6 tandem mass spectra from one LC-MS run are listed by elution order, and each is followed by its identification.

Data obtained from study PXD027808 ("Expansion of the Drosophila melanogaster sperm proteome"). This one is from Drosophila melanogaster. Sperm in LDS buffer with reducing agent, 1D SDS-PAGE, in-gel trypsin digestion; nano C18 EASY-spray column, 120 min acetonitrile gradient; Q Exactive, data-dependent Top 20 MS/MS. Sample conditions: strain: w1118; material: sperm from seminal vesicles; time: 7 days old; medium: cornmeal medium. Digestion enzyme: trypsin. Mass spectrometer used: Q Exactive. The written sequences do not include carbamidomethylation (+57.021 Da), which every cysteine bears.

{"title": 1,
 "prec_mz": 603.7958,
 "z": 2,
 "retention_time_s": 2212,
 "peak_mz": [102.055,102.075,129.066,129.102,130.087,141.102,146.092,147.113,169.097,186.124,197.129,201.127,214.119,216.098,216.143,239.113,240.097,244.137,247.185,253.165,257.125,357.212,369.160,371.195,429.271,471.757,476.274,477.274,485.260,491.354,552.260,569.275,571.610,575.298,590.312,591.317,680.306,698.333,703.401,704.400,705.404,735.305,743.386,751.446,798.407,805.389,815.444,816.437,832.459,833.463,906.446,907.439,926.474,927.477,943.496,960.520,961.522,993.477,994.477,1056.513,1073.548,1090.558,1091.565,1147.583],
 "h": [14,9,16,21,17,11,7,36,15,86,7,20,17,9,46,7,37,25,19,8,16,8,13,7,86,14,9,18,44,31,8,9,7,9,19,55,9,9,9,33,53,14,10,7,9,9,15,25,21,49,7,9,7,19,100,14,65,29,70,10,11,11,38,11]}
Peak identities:
147.11: y1
805.39: y7
906.45: y8
993.48: y9
214.12: b2
129.10: y1-H2O
130.09: y1-NH3
186.12: a2
102.06: immonium E
Leading candidate: NVSTDEEATLK (prob. 90%)
Calculated mass: 1205.5776 Da
Precursor error: -0.4 ppm
Intensity explained: 16%
Bonds covered: 4 of 10
Organism: Drosophila melanogaster
Measured neutral mass: 1205.577 Da

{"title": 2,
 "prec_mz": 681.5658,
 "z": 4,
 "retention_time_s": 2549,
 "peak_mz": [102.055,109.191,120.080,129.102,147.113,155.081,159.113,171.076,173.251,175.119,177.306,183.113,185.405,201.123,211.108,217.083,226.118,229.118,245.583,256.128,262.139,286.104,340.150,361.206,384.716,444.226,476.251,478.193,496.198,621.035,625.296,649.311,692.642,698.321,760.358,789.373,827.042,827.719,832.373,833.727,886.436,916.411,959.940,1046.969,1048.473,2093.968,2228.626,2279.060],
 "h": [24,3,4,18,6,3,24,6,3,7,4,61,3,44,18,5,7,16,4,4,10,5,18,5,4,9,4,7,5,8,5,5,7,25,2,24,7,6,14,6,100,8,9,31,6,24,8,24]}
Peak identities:
147.11: y1
262.14: y2
361.21: y3
886.44: y7
959.94: y17++
1046.97: y19++
698.32: y19+++
2279.06: y21
760.36: y21+++
789.37: y22+++
832.37: y23+++
229.12: b2
129.10: y1-H2O
211.11: b2-H2O
340.15: b3-H2O
102.06: a1
201.12: a2
217.08: ES internal
226.12: PQ internal
Leading candidate: EVESSVSSAGDKKEEGSMPQYHVDK (prob. 90%)
Calculated mass: 2722.2392 Da
Precursor error: -1.9 ppm
Intensity explained: 61%
Bonds covered: 9 of 24
Organism: Drosophila melanogaster
Measured neutral mass: 2722.234 Da

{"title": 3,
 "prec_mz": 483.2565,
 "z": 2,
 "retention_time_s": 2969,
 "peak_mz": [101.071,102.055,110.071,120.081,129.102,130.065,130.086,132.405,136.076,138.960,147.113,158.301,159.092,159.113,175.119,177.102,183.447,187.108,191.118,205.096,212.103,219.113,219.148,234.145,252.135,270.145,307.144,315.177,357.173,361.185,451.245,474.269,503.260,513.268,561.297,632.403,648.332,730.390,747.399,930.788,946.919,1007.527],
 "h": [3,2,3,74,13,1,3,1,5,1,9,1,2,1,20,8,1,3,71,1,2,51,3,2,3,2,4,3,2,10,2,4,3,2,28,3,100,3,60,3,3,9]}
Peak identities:
175.12: y1
361.19: y3
474.27: y4
561.30: y5
648.33: y6
747.40: y7
219.11: b2
191.12: a2
159.11: VS-CO internal
187.11: VS internal
120.08: immonium F
Leading candidate: AFVSSLADR (prob. 99%)
Calculated mass: 964.4978 Da
Precursor error: +0.7 ppm
Intensity explained: 80%
Bonds covered: 6 of 8
Measured neutral mass: 964.498 Da

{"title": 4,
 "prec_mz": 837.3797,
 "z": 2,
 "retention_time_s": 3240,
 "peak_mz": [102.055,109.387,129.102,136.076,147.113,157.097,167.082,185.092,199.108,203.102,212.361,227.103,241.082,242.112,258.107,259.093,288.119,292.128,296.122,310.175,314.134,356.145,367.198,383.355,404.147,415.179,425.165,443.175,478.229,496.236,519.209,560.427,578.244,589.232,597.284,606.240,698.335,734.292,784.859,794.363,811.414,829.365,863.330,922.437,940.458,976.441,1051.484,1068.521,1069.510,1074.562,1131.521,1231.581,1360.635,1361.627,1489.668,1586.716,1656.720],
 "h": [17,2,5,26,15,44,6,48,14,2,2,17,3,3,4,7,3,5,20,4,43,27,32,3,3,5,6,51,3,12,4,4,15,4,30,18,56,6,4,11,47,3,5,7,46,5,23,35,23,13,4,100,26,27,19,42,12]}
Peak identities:
147.11: y1
310.18: y2
367.20: y3
496.24: y4
597.28: y5
698.34: y6
811.41: y7
940.46: y8
1068.52: y9
1231.58: y10
1360.64: y11
1489.67: y12
1586.72: y13
185.09: b2
314.13: b3
443.18: b4
606.24: b5
734.29: b6
863.33: b7
129.10: y1-H2O
478.23: y4-H2O
922.44: y8-H2O
1051.48: y9-NH3
784.86: y13-H2O++
167.08: b2-H2O
296.12: b3-H2O
425.17: b4-H2O
157.10: a2
415.18: a4
578.24: a5
199.11: PE-CO internal
203.10: TT internal
227.10: PE internal
241.08: EE-H2O internal
258.11: QE internal
259.09: EE internal
288.12: TEG internal
292.13: YQ internal
356.15: PEE internal
519.21: PEEY internal
102.06: immonium E
136.08: immonium Y
1361.63: y11 isotope
Leading candidate: SPEEYQELTTEGYK (prob. 99%)
Calculated mass: 1672.7468 Da
Precursor error: -1.2 ppm
Intensity explained: 91%
Bonds covered: 13 of 13
Organism: Drosophila melanogaster
Measured neutral mass: 1672.745 Da

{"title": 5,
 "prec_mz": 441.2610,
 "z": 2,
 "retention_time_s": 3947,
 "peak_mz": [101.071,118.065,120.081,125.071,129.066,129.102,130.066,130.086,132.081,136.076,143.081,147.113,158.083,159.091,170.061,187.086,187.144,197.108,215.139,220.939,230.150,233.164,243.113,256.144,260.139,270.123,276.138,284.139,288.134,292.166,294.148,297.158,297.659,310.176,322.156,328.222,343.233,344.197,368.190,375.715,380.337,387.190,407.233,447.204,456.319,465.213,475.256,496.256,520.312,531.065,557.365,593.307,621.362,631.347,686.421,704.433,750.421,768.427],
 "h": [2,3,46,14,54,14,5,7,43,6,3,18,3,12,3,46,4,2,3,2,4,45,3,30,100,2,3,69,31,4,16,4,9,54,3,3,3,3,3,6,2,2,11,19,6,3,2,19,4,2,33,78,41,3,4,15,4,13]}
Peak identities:
147.11: y1
294.15: y2
407.23: y3
520.31: y4
621.36: y5
768.43: y6
129.10: y1-H2O
130.09: y1-NH3
230.15: y2-CH4SO
276.14: y2-H2O
343.23: y3-CH4SO
456.32: y4-CH4SO
557.37: y5-CH4SO
704.43: y6-CH4SO
750.42: y6-H2O
375.72: y6-H2O++
344.20: b3-H2O
233.16: a2
328.22: TLL internal
475.26: TLLM[Oxidation] internal
120.08: immonium F
Leading candidate: LFTLLM[Oxidation]K (prob. 99%)
Calculated mass: 880.5092 Da
Precursor error: -2.0 ppm
Intensity explained: 32%
Bonds covered: 6 of 6
Organism: Drosophila melanogaster
Measured neutral mass: 880.507 Da

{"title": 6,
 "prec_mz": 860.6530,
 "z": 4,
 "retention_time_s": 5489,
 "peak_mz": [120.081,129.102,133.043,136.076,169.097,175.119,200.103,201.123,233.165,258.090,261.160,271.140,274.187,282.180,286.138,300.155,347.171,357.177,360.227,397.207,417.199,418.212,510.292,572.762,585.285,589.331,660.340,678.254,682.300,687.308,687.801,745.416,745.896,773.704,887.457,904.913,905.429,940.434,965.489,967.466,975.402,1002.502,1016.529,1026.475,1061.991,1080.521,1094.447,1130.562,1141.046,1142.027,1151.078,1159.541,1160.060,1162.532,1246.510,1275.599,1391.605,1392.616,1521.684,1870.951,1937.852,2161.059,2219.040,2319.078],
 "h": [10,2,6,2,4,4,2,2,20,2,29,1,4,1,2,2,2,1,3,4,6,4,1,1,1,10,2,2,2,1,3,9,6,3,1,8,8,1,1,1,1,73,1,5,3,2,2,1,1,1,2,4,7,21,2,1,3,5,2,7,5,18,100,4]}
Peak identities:
175.12: y1
274.19: y2
589.33: y5
745.42: y7
1002.50: y9
1162.53: y10
1275.60: y11
201.12: b2
417.20: b4
585.29: b6
1094.45: b10
1391.61: b13
572.76: y10-H2O++
682.30: b7-NH3
271.14: AQA internal
286.14: TPS internal
300.16: DAL internal
347.17: FAQ internal
357.18: AAVD internal
678.25: PANM[Oxidation]M[Oxidation]T internal
120.08: immonium F
133.04: immonium C(cam)
Leading candidate: LSDTPANM[Oxidation]M[Oxidation]TPSIFAQAAVDALCPCGVSVEVR (prob. 90%)
Calculated mass: 3438.5928 Da
Precursor error: -2.9 ppm
Intensity explained: 37%
Bonds covered: 12 of 31
Organism: Drosophila melanogaster
Measured neutral mass: 3438.583 Da